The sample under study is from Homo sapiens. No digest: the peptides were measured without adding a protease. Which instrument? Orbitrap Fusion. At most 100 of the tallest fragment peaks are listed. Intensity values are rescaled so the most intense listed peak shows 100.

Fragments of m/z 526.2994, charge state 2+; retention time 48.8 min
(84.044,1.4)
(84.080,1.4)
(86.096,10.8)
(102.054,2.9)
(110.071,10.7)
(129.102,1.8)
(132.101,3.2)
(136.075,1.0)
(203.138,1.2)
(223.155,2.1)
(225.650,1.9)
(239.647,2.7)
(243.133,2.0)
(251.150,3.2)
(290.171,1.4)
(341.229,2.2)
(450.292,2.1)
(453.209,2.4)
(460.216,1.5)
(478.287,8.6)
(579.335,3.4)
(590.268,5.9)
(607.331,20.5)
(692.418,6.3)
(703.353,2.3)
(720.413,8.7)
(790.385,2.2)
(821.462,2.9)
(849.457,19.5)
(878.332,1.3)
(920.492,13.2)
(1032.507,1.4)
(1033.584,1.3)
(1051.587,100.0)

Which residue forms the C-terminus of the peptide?
L/I, that is, leucine or isoleucine.

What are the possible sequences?
RLAHEIEAL (99%)

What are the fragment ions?
84.044: immonium E-H2O
86.096: immonium L/I
102.054: immonium E
110.071: immonium H
132.101: y1
203.138: y2
239.647: b4++
243.133: int EI
341.229: b3
450.292: a4
478.287: b4
579.335: a5
607.331: b5
692.418: a6
720.413: b6
821.462: a7
849.457: b7
920.492: b8
1051.587: prec
Probably co-isolated: HLSDHLSEL/2 at m/z 525.77, with b2 251.150, b4 453.209, b5 590.268, b6 703.353, b7 790.385